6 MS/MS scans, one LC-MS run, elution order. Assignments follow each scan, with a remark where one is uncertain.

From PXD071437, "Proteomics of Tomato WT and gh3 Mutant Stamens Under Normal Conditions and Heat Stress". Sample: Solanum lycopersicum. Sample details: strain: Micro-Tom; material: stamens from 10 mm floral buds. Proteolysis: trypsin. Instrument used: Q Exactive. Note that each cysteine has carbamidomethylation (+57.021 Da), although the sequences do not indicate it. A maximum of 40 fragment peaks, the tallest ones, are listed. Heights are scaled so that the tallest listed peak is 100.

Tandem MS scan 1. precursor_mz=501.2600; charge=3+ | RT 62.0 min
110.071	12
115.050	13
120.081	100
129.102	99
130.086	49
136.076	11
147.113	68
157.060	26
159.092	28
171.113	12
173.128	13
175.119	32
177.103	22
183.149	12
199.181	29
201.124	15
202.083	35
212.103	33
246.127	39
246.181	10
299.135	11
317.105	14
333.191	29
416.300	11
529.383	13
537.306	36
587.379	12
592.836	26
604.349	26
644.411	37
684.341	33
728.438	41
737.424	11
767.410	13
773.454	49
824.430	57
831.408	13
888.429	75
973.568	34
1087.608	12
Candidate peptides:
- SNDPNSLEDILRK at M+1 (confidence 99%)
Formula: C62H105N19O24
Ions assigned: y1 = 147.113 | y3 = 416.300 | y4 = 529.383 | y5 = 644.411 | y6 = 773.454 | y8 = 973.568 | y9 = 1087.608 | y10^2 = 592.836 | b2 = 202.083 | b3 = 317.105 | y1-18 = 129.102 | y1-17 = 130.086 | internal-PNS = 299.135

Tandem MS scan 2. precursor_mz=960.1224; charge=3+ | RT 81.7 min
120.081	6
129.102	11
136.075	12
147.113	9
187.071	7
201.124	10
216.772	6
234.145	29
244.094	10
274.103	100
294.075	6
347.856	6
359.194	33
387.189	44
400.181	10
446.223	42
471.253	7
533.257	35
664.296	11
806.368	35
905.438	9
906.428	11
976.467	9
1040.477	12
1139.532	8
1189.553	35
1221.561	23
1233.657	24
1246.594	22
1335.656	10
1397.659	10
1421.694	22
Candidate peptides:
- TGDIIGELSSEGGHQGSIYAVSWSPDSK at M+1 (confidence 85%)
Formula: C124H189N33O46
Ions assigned: y1 = 147.113 | y2 = 234.145 | y4 = 446.223 | y5 = 533.257 | y7 = 806.368 | y8 = 905.438 | y9 = 976.467 | y10 = 1139.532 | y23^2 = 1189.553 | b3 = 274.103 | b4 = 387.189 | y1-18 = 129.102 | a4 = 359.194 | internal-GE = 187.071 | internal-LS = 201.124 | internal-EGG = 244.094 | Imm-Y = 136.075

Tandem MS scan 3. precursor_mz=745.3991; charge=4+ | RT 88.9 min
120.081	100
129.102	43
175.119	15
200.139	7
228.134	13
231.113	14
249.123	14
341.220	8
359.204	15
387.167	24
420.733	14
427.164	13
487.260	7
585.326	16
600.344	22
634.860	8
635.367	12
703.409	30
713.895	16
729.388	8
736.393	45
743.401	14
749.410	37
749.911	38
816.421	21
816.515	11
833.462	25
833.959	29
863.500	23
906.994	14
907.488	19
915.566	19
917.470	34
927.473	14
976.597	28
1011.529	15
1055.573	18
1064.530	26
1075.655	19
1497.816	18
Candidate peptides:
- NLILAGHDVHVVTGAPAFVFTSEIQSPR at M+3 (confidence 99%)
Formula: C135H211N37O39
Ions assigned: y1 = 175.119 | y3 = 359.204 | y4 = 487.260 | y5 = 600.344 | y6 = 729.388 | y7 = 816.421 | y8 = 917.470 | y9 = 1064.530 | b2 = 228.134 | b3 = 341.220 | b11^2 = 585.326 | b12^2 = 634.860 | b14^2 = 713.895 | b15 = 1497.816 | b15^2 = 749.410 | b17^2 = 833.462 | b18^2 = 906.994 | a2 = 200.139 | internal-FT-18 = 231.113 | internal-FT = 249.123 | Imm-F = 120.081 | b12^2+i = 635.367 | b15^2+i = 749.911 | b17^2+i = 833.959 | b18^2+i = 907.488

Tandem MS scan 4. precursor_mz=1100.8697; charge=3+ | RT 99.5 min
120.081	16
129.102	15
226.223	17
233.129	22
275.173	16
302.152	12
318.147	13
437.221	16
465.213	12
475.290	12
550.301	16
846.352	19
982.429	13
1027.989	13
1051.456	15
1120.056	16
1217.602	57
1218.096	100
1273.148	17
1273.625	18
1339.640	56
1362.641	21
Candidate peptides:
- FGPYLCQPVIAGLGEDDKPFICTMDSIGAK at M+1 (confidence 60%)
Ions assigned: y3 = 275.173 | y5 = 475.290 | y9 = 982.429 | y12 = 1339.640 | y23^2 = 1217.602 | b3 = 302.152 | b4 = 465.213 | y1-18 = 129.102 | a4 = 437.221 | internal-GPY = 318.147 | Imm-F = 120.081 | y23^2+i = 1218.096

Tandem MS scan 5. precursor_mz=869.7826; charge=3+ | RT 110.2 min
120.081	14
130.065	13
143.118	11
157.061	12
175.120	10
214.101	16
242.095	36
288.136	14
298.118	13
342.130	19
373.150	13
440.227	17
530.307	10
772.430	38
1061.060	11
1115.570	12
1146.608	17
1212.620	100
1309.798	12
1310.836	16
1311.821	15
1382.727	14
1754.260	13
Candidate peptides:
- EWGIFQVINHGIPDEVIENLQR at M+1 (confidence 85%)
Formula: C118H180N32O35
Ions assigned: y1 = 175.120 | y4 = 530.307 | y6 = 772.430 | y9 = 1115.570 | y10 = 1212.620 | y12 = 1382.727 | y18^2 = 1061.060 | b3 = 373.150 | b2-18 = 298.118 | a2 = 288.136 | internal-PDE = 342.130 | Imm-F = 120.081

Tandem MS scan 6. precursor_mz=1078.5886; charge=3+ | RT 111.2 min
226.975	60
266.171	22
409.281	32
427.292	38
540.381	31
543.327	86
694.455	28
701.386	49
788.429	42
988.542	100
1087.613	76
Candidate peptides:
- IIISLLTAPSAAVTYECAGTLVSLSSAPSAIR at M+1 (confidence 60%)
Ions assigned: y5 = 543.327 | y8 = 788.429 | y10 = 988.542 | y11 = 1087.613 | b4 = 427.292 | b5 = 540.381 | b4-18 = 409.281